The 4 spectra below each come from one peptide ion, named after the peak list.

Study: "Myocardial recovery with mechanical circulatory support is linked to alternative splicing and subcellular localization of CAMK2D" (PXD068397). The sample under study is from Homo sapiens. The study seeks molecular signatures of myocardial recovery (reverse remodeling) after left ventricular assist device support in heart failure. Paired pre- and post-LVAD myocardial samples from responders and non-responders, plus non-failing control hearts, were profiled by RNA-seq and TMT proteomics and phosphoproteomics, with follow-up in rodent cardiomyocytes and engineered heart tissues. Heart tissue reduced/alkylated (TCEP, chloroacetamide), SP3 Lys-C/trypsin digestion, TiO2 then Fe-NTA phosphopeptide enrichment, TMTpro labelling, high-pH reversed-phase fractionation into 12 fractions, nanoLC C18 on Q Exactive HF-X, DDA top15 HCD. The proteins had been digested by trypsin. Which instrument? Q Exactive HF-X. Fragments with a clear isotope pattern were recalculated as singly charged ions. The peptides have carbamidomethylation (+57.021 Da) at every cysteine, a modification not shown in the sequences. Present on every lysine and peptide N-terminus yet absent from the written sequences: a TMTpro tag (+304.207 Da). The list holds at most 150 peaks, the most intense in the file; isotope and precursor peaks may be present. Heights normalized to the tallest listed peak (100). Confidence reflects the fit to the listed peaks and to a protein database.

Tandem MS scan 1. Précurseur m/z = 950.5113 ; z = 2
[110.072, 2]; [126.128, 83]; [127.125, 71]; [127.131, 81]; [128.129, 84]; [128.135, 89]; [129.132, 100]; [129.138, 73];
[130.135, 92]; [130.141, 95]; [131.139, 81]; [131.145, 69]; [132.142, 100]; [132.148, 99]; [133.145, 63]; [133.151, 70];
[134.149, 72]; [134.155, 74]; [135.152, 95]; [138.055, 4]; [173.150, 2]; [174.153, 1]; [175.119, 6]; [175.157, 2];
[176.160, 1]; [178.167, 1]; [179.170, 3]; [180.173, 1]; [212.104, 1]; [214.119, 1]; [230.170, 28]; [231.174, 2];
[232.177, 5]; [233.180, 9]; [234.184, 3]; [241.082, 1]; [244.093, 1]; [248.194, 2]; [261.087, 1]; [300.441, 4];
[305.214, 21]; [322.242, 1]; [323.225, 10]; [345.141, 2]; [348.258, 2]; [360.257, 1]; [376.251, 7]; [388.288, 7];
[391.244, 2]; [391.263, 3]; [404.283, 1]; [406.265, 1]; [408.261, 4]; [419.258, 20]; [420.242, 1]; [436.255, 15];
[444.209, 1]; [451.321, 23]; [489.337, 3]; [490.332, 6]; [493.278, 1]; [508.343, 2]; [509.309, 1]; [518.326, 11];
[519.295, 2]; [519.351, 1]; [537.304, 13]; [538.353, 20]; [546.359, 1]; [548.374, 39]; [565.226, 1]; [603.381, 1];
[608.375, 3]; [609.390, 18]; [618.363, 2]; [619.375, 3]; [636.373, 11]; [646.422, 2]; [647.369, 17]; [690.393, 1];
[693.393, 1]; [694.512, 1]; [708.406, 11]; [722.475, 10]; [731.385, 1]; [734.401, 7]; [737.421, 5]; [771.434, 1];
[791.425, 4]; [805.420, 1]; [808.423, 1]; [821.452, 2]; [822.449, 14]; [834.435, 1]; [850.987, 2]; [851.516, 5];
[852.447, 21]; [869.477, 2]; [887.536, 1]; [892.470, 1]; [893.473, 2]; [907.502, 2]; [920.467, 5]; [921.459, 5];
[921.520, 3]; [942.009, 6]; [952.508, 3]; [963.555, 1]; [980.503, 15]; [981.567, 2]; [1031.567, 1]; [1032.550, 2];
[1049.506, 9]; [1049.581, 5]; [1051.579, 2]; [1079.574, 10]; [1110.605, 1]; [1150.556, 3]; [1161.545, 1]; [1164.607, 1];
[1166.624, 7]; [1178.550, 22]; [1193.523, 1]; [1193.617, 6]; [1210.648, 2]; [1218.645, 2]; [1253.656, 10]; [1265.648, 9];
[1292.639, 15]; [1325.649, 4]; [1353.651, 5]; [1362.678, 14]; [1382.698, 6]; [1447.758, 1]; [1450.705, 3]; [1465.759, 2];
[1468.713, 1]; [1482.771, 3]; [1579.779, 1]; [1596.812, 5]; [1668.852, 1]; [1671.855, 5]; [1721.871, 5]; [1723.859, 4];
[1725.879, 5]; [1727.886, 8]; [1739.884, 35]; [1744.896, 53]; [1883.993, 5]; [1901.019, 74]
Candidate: NVESGEEELASK
Estimated confidence: 99%
Mods: only the fixed ones
Elemental formula: C68[13C]14H136N16[15N]4O30
Calculated monoisotopic mass: 1899.0082 Da
Cleavages seen: 11 of 11
Observed mass: 1899.008 Da
Peaks accounted for: reporter ion (129.132), reporter ion (132.142), reporter ion (132.148), reporter ion (130.141), reporter ion (135.152), reporter ion (130.135), reporter ion (128.135), reporter ion (128.129), reporter ion (126.128), reporter ion (127.131), reporter ion (131.139), reporter ion (134.155), reporter ion (129.138), reporter ion (134.149), reporter ion (127.125), reporter ion (133.151), reporter ion (131.145), reporter ion (133.145), y1 (451.321), b8 (1178.550), intact tag (305.214), b1 (419.258), y2 (538.353), y3 (609.390), b3 (647.369), b10 (1362.678), b2 (518.326), y9 (1253.656), y4 (722.475), b7 (1049.506), b4 (734.401), y8 (1166.624), a2 (490.332), y10 (1382.698), b6 (920.467), y5 (851.516), b5 (791.425), a3 (619.375), a8 (1150.556), a1 (391.263), a6 (892.470)

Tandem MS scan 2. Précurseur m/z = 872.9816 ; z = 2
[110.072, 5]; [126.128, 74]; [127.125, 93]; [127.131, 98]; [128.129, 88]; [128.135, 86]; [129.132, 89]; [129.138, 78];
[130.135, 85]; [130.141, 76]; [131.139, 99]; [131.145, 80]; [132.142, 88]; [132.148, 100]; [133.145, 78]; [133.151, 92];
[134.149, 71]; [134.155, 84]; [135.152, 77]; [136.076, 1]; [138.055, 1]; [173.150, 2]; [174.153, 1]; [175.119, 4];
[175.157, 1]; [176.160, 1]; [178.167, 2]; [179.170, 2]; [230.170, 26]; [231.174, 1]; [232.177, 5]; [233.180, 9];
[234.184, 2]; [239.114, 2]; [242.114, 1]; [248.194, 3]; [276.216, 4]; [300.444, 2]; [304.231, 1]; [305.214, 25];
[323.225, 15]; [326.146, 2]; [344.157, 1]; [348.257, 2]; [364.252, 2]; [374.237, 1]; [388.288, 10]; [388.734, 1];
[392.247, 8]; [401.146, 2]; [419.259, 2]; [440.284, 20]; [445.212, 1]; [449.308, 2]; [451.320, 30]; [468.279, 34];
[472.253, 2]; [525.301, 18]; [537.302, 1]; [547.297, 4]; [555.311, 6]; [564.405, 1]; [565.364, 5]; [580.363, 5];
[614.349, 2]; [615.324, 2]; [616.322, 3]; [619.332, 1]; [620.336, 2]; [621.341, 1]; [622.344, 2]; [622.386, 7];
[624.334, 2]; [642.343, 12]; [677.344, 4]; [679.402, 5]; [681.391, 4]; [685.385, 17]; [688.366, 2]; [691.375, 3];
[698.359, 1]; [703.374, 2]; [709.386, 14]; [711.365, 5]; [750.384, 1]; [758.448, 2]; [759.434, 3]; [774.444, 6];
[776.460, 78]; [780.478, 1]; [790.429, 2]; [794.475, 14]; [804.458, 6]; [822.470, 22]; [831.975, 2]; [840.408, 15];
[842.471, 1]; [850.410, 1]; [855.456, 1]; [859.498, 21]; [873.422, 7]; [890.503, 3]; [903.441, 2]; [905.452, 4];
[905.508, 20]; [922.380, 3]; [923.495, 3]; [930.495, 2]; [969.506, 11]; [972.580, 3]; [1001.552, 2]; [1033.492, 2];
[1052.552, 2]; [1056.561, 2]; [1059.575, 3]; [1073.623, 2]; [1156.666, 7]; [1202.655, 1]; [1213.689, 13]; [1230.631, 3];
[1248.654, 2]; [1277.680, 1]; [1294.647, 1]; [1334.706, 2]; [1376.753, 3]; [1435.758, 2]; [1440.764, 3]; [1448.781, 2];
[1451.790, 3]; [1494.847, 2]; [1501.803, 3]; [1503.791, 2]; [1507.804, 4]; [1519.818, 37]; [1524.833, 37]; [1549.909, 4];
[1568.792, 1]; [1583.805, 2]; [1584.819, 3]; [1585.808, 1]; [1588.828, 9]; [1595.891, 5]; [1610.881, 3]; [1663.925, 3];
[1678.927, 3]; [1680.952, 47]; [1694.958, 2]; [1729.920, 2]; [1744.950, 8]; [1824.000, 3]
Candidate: YGPSLM(ox)PGGNK
Estimated confidence: 99%
Mods: oxidation on M6
Elemental formula: C65[13C]14H127N15[15N]4O22S
Calculated monoisotopic mass: 1743.9475 Da
Cleavages seen: 9 of 10
Observed mass: 1743.949 Da
Peaks accounted for: reporter ion (132.148), reporter ion (131.139), reporter ion (127.131), reporter ion (127.125), reporter ion (133.151), reporter ion (129.132), reporter ion (132.142), reporter ion (128.129), reporter ion (128.135), reporter ion (130.135), reporter ion (134.155), reporter ion (131.145), reporter ion (129.138), reporter ion (133.145), y5 (776.460), reporter ion (135.152), reporter ion (130.141), reporter ion (126.128), reporter ion (134.149), b1 (468.279), y1 (451.320), intact tag (305.214), b5 (822.470), y6-CH4SO (859.498), b6-CH4SO (905.508), a1 (440.284), b2 (525.301), a5 (794.475), b4 (709.386), y10-CH4SO (1213.689), b6 (969.506), prec (1744.950), y9-CH4SO (1156.666), y3 (622.386), b5-H2O (804.458), y4 (679.402), y2 (565.364), a4 (681.391), y7-CH4SO (972.580), b8-CH4SO (1059.575), b4-H2O (691.375), y6 (923.495), y5-NH3 (759.434), internal PGGN (326.146), y5^2+ (388.734), y9-H2O (1202.655), immonium Y (136.076), y10 (1277.680), b10 (1294.647), internal PSLM(ox) (445.212), internal GPS (242.114)

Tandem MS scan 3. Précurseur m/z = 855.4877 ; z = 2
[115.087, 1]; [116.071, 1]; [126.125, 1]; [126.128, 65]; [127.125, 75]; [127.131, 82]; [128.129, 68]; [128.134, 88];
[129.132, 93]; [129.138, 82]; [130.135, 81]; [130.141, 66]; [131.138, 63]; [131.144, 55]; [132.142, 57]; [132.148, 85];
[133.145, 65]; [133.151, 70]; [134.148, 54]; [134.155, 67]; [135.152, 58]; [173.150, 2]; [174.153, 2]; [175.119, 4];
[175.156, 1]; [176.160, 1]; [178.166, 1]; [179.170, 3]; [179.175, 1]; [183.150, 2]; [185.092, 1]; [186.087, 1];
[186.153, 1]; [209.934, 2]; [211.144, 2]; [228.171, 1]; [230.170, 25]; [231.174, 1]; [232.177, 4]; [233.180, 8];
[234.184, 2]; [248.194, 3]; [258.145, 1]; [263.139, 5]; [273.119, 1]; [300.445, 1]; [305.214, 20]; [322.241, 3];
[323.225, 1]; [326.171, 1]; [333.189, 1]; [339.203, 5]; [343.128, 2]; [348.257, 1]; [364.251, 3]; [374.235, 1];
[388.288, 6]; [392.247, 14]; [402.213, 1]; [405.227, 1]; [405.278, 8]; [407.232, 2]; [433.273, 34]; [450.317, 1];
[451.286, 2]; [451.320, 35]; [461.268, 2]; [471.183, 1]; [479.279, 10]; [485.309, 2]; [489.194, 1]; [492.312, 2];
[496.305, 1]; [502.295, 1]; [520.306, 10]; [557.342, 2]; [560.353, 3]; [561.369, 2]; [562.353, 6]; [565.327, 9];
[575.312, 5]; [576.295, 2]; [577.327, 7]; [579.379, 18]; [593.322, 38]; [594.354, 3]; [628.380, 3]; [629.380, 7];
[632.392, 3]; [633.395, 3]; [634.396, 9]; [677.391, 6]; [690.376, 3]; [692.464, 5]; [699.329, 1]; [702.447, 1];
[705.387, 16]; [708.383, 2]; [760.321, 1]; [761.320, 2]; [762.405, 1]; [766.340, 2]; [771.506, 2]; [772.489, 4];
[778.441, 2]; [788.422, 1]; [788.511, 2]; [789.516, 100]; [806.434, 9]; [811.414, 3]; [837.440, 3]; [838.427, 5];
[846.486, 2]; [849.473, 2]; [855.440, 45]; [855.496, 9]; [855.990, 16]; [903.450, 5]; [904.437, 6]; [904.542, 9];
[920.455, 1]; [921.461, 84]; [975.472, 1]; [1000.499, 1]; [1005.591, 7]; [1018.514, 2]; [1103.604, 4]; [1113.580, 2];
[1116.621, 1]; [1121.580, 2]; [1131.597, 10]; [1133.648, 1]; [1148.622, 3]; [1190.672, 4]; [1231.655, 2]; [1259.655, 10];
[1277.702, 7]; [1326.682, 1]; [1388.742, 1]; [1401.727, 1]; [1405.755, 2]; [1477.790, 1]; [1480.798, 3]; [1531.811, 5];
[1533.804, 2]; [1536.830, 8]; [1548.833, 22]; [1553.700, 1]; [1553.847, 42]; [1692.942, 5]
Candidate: QSGQTDPLQK
Estimated confidence: 99%
Mods: only the fixed ones
Elemental formula: C61[13C]14H126N16[15N]4O24
Calculated monoisotopic mass: 1708.9605 Da
Cleavages seen: 9 of 9
Observed mass: 1708.961 Da
Peaks accounted for: y4 (789.516), reporter ion (129.132), reporter ion (128.134), reporter ion (132.148), b6 (921.461), reporter ion (127.131), reporter ion (129.138), reporter ion (130.135), reporter ion (127.125), reporter ion (133.151), reporter ion (128.129), reporter ion (134.155), reporter ion (130.141), reporter ion (126.128), reporter ion (133.145), reporter ion (131.138), reporter ion (135.152), reporter ion (132.142), reporter ion (131.144), reporter ion (134.148), y1 (451.320), b1 (433.273), intact tag (305.214), y2 (579.379), b4 (705.387), b2 (520.306), b9 (1259.655), b8 (1131.597), y5 (904.542), b5 (806.434), a1 (405.278), y9 (1277.702), y6 (1005.591), b3 (577.327), y2-NH3 (562.353), a4 (677.391), b6-NH3 (904.437), b6-H2O (903.450), internal PLQ (339.203), y3 (692.464), y4-NH3 (772.489), y8 (1190.672), a8 (1103.604), y2-H2O (561.369), b7 (1018.514), a2 (492.312), a5 (778.441), a9 (1231.655), y4-H2O (771.506), internal PL (211.144), prec-H2O^2+ (846.486), internal PL-CO (183.150), b8-H2O (1113.580), b5-H2O (788.422), internal SGQ (273.119), internal GQ (186.087), y7-NH3 (1116.621), b2-H2O (502.295), b7-H2O (1000.499), internal DPL (326.171), reporter ion (126.125), y7 (1133.648)

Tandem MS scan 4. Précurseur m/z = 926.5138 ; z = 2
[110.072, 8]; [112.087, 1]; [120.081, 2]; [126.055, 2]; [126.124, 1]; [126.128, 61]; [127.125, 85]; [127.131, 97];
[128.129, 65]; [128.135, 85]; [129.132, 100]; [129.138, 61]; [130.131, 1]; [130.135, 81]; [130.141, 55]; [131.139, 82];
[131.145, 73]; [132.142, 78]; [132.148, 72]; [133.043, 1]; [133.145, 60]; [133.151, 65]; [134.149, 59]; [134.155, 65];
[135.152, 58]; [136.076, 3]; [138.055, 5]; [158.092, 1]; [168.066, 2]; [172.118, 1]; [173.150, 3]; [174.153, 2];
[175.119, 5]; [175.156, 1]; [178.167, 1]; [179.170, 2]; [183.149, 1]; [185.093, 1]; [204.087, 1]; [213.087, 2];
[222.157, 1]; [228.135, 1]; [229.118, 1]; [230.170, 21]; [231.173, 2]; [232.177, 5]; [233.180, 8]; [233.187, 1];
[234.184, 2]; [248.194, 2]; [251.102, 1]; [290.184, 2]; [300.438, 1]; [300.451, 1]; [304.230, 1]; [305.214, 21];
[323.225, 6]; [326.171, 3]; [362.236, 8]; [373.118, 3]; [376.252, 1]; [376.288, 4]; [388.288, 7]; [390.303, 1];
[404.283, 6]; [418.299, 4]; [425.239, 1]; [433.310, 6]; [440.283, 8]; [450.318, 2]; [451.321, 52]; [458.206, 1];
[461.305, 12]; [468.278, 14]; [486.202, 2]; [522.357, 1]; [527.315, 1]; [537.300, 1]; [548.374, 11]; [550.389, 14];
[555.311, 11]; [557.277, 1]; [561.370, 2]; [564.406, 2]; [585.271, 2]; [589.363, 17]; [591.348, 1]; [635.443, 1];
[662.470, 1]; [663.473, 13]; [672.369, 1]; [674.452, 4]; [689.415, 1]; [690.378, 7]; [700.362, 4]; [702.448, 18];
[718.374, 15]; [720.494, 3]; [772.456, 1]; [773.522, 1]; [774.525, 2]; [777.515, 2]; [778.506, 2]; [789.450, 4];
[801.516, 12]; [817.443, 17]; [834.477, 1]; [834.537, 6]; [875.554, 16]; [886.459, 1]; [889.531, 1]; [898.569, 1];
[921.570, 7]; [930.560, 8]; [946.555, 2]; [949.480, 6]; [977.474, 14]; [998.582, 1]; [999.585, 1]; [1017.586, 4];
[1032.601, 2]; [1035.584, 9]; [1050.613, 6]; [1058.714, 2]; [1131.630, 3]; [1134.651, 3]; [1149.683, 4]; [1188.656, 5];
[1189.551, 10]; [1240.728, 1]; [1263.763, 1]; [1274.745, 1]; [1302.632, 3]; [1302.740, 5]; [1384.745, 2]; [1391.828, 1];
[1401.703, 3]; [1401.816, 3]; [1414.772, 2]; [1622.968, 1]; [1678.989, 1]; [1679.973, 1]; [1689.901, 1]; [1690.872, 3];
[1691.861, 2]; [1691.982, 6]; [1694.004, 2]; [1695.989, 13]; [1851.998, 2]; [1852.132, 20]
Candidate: YSYVCPDLVK
Estimated confidence: 99%
Mods: only the fixed ones
Elemental formula: C73[13C]14H136N14[15N]4O23S
Calculated monoisotopic mass: 1851.0098 Da
Cleavages seen: 9 of 9
Observed mass: 1851.013 Da
Peaks accounted for: reporter ion (129.132), reporter ion (127.131), reporter ion (127.125), reporter ion (128.135), reporter ion (131.139), reporter ion (130.135), reporter ion (132.142), reporter ion (131.145), reporter ion (132.148), reporter ion (133.151), reporter ion (128.129), reporter ion (134.155), reporter ion (129.138), reporter ion (126.128), reporter ion (133.145), reporter ion (134.149), reporter ion (135.152), reporter ion (130.141), y1 (451.321), intact tag (305.214), b4 (817.443), y5 (875.554), b3 (718.374), y2 (550.389), b5 (977.474), b1 (468.278), y3 (663.473), b2 (555.311), b7 (1189.551), y6 (1035.584), a1 (440.283), a3 (690.378), a5 (949.480), y1-H2O (433.310), a4 (789.450), b3-H2O (700.362), immonium Y (136.076), b8 (1302.632), internal PDL (326.171), internal CPD (373.118), b9 (1401.703), y7 (1134.651), y4 (778.506), internal CPDL (486.202), y9 (1384.745), internal PDLV (425.239), reporter ion (126.124), b2-H2O (537.300), reporter ion (130.131), a2 (527.315), immonium C(cam) (133.043)